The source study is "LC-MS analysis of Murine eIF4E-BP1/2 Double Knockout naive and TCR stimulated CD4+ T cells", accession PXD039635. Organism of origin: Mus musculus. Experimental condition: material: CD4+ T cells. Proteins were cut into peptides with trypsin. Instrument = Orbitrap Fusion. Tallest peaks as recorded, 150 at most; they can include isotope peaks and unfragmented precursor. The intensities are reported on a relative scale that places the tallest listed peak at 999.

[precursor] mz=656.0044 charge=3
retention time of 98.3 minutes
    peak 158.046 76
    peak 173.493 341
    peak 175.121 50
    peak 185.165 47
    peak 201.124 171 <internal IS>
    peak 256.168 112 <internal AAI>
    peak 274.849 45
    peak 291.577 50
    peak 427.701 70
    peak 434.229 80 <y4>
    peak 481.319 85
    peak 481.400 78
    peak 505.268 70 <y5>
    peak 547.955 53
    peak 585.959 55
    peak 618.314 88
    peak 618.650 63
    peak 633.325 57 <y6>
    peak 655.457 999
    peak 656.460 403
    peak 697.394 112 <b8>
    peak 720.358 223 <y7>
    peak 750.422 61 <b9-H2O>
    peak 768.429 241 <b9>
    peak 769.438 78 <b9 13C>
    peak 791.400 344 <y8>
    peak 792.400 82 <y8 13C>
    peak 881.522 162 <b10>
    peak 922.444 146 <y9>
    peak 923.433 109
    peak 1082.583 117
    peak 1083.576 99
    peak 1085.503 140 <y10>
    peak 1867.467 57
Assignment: SPISVAAAAIYMASQASAEK (strong, 90%)
PTMs: none
Theoretical neutral mass: 1964.9877 Da
Precursor mass error: +1.9 ppm
Explained intensity: 42%
Bonds covered: 9 of 19
Protein: Transcription initiation factor IIB (Gtf2b, P62915)
Location: 249-268
Species: Mus musculus
Precursor neutral mass: 1964.991 Da